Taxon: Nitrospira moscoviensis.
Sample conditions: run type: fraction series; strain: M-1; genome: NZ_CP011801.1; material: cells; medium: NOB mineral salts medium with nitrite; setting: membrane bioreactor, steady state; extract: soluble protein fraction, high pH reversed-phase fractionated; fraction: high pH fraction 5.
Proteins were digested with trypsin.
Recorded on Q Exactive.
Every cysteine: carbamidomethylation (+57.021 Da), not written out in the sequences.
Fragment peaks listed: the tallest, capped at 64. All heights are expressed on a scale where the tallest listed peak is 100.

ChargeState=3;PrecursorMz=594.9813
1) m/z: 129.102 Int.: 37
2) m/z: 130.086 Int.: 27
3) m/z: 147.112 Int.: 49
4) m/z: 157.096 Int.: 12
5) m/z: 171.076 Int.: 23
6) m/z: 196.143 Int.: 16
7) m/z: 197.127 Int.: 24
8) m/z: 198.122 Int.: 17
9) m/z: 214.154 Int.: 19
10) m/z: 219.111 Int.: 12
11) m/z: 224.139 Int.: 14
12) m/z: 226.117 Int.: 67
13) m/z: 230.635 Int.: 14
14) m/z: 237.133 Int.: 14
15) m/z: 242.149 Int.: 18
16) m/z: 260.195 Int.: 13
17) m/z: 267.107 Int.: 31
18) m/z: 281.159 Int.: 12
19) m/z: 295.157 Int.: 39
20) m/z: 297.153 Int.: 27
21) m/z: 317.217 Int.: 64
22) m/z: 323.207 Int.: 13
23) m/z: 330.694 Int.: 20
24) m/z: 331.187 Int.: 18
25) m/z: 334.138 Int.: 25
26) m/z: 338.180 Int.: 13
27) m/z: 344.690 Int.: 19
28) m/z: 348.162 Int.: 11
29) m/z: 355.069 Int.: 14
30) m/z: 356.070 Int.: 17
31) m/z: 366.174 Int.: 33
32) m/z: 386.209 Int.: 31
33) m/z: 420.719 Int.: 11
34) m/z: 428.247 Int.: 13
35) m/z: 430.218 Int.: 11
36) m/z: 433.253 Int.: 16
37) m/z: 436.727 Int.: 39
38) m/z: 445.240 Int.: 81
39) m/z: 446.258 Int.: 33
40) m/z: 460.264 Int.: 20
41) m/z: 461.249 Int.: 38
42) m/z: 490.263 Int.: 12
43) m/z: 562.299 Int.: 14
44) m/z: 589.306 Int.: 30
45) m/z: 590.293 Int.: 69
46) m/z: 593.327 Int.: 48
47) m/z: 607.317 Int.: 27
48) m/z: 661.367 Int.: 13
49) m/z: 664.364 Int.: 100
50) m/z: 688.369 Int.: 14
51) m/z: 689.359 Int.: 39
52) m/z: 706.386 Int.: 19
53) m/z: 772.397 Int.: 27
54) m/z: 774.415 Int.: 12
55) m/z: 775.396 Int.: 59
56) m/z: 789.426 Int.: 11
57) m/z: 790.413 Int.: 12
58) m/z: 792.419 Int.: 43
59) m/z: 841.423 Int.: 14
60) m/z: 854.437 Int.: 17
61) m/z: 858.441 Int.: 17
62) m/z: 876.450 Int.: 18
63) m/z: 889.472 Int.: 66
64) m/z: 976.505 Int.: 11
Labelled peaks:
y1 +K	147.112
y2 +L	260.195
y3 +G	317.217
y4 +E	446.258
y5 +F	593.327
y6 +A	664.364
y7 +Q	792.419
y8 +P	889.472
y8^2+	445.240
y9 +S	976.505
b2 +QL	242.149
b5 +VHE	607.317
b6 +V	706.386
y1-H2O	129.102
y1-NH3	130.086
y4-H2O	428.247
y7-H2O	774.415
y7-NH3	775.396
y8-NH3^2+	436.727
b2-H2O	224.139
b3-H2O	323.207
b4-H2O	460.264
b4-NH3	461.249
b4-H2O^2+	230.635
b5-NH3	590.293
b5-H2O^2+	295.157
b6-H2O	688.369
b6-NH3	689.359
b6-H2O^2+	344.690
b7-H2O	789.426
b8-H2O	876.450
a2	214.154
precursor-NH3^3+	589.306
int(PQ-CO)	198.122
int(AF)	219.111
int(PQ)	226.117
int(VH)	237.133
int(HE)	267.107
int(PQA)	297.153
int(FEG)	334.138
int(VHE-H2O)	348.162
int(VHE)	366.174
Best candidate: QLVHEVTSPQAFEGLK
Estimated confidence: 0.99
Chemical formula: C80H127N21O25; Precursor mass error: -5.1 ppm; Share of listed intensity explained: 79%; Neutral mass: 1781.922 Da; Order not shown by the fragments: Q1-L2, V3-E5